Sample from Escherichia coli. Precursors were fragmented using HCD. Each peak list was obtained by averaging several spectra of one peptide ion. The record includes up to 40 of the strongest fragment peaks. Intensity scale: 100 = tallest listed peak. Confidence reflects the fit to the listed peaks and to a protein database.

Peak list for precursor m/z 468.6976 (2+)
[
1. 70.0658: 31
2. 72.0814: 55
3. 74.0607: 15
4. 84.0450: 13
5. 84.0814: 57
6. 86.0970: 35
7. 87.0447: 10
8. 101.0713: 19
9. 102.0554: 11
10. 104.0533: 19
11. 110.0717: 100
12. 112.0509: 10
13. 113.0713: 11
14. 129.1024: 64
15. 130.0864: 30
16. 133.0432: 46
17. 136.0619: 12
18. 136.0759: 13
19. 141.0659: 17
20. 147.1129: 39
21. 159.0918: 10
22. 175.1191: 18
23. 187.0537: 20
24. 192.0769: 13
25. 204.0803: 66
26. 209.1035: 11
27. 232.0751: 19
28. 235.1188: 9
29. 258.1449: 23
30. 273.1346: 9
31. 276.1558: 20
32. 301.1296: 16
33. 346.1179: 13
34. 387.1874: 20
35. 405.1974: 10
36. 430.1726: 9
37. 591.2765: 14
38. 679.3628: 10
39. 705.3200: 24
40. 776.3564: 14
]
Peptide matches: {"C[+57.0215]ANWEEK": "99%"}
PTMs: carbamidomethylation on C1
Chemical formula: C39H57N11O14S
Calculated mass: 935.3807 Da
Explained intensity: 53%
Protein match: Cysteine desulfuration protein SufE (sufE, P76194)
Position in protein: 17-23
Organism: Escherichia coli
Matched peaks:
imm E-H2O 84.0450
imm K-NH3 84.0814
imm E 102.0554
y1-H2O+ 129.1024
y1-NH3+ 130.0864
a1+ 133.0432
y1+ 147.1129
imm W 159.0918
a2+ 204.0803
b2+ 232.0751
y2-H2O+ 258.1449
y2+ 276.1558
b3+ 346.1179
y3-H2O+ 387.1874
y3+ 405.1974
int. NWE 430.1726
y4+ 591.2765
y5+ 705.3200
y6+ 776.3564